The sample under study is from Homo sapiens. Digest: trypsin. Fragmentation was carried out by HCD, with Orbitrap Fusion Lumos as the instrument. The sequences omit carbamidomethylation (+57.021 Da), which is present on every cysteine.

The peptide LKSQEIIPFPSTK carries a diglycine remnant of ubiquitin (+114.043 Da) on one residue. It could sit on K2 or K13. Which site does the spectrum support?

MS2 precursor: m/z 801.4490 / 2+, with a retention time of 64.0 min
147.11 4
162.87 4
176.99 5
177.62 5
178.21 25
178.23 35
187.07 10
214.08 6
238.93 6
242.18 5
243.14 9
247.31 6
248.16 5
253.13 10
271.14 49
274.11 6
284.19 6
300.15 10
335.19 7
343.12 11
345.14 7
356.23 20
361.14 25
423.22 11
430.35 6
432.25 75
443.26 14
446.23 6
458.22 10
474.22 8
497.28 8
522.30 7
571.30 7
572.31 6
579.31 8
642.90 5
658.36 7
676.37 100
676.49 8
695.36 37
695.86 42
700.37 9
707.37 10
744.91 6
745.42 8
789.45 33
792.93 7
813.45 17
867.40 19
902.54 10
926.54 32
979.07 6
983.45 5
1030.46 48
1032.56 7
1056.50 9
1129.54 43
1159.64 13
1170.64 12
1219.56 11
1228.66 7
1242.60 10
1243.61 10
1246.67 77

Agreement with y4 at 432.25, y6 at 676.37 and y11 at 1246.67 is found for K2 but not for K13. K2 bears the modification, and the peptide is LK[+114.0429]SQEIIPFPSTK.

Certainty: 99%
What each peak is: 147.11 (y1); 248.16 (y2); 335.19 (y3); 432.25 (y4); 579.31 (y5); 676.37 (y6); 789.45 (y7); 902.54 (y8); 1159.64 (y10); 1246.67 (y11); 744.91 (y12++); 356.23 (b2); 443.26 (b3); 700.37 (b5); 813.45 (b6); 926.54 (b7); 1170.64 (b9); 658.36 (y6-H2O); 1228.66 (y11-H2O); 792.93 (precursor-NH3++); 458.22 (internal SQEI)
Probably mixed in: SSGEIVYCGQVFEK/2 at m/z 801.88, with 361.14 (b4); 423.22 (y3); 474.22 (b5); 707.37 (y6); 867.40 (y7); 1030.46 (y8); 1129.54 (y9)